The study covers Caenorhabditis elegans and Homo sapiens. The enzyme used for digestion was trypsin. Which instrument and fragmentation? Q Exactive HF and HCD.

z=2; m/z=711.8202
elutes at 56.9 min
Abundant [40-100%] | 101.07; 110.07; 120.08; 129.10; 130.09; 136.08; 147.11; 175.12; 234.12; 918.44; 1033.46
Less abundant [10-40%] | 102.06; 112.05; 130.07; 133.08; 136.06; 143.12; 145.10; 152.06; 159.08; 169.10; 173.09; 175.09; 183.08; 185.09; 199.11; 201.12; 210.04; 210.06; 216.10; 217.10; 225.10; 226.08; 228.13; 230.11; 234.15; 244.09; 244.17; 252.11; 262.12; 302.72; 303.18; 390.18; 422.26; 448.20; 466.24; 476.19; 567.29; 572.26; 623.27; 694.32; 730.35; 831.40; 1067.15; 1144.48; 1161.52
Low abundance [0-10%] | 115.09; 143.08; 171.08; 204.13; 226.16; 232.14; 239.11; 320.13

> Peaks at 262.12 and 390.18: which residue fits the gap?
It works out to 128.06, which fits glutamine (Q) (residue mass 128.06).

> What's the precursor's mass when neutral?
1421.626 Da, from (m/z − 1.00728) × 2.

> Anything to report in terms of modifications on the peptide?
No, none.

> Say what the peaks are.
101.07 (immonium Q), 120.08 (immonium F), 136.08 (immonium Y), 175.12 (y1), 234.12 (a2), 262.12 (b2), 303.18 (y2), 390.18 (b3), 466.24 (y3), 567.29 (y4), 572.26 (y9-H2O^2), 730.35 (y5), 831.40 (y6), 918.44 (y7), 1033.46 (y8), 1144.48 (y9-NH3), 1161.52 (y9)

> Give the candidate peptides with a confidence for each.
NFQDSTYTYQR - confident, 99%

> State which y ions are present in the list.
y1, y2, y3, y4, y5, y6, y7, y8 and y9.